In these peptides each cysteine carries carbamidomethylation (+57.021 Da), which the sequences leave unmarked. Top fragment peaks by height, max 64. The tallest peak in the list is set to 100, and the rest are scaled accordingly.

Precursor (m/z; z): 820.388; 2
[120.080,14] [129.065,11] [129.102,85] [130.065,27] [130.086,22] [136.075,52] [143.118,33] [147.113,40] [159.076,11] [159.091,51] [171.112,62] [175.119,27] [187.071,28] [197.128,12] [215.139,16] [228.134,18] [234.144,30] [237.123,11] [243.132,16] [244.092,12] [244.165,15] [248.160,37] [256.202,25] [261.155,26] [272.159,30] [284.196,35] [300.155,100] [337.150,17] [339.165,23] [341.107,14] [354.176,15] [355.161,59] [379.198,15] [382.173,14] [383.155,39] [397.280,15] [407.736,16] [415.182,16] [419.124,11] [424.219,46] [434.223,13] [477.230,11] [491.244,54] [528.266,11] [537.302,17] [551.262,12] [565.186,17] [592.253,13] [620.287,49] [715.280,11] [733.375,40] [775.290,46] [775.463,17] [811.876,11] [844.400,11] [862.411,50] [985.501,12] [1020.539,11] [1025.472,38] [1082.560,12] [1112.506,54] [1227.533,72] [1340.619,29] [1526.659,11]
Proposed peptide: LGELDSYEIEGGETK (confidence 99%)
Modifications: none | Chemical formula: C70H110N16O29 | Theoretical neutral mass: 1638.7625 Da | Backbone bonds with an ion: 12 of 14 | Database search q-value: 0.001 | Residues the ladder does not order: L1-G2, G12-E13
Explained peaks:
[120.080,14](?) [129.065,11](?) [129.102,85](y1-18) [130.065,27](?) [130.086,22](y1-17) [136.075,52](imm(Y)) [143.118,33](a2) [147.113,40](y1) [159.076,11](int GE-28) [159.091,51](?) [171.112,62](b2) [175.119,27](?) [187.071,28](int GE) [197.128,12](?) [215.139,16](int EL-28) [228.134,18](?) [234.144,30](?) [237.123,11](?) [243.132,16](int EL) [244.092,12](int EGG) [244.165,15](?) [248.160,37](y2) [256.202,25](?) [261.155,26](?) [272.159,30](a3) [284.196,35](?) [300.155,100](b3) [337.150,17](?) [339.165,23](?) [341.107,14](?) [354.176,15](?) [355.161,59](?) [379.198,15](?) [382.173,14](?) [383.155,39](?) [397.280,15](?) [407.736,16](?) [415.182,16](int GELD) [419.124,11](?) [424.219,46](?) [434.223,13](y4) [477.230,11](?) [491.244,54](y5) [528.266,11](b5) [537.302,17](?) [551.262,12](?) [565.186,17](?) [592.253,13](?) [620.287,49](y6) [715.280,11](?) [733.375,40](y7) [775.290,46](?) [775.463,17](?) [811.876,11](parent-17^2) [844.400,11](y8-18) [862.411,50](y8) [985.501,12](?) [1020.539,11](?) [1025.472,38](y9) [1082.560,12](?) [1112.506,54](y10) [1227.533,72](y11) [1340.619,29](y12) [1526.659,11](?)

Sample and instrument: Sample organism: Arabidopsis thaliana. Digestion: trypsin. Precursors were fragmented using HCD; instrument: LTQ.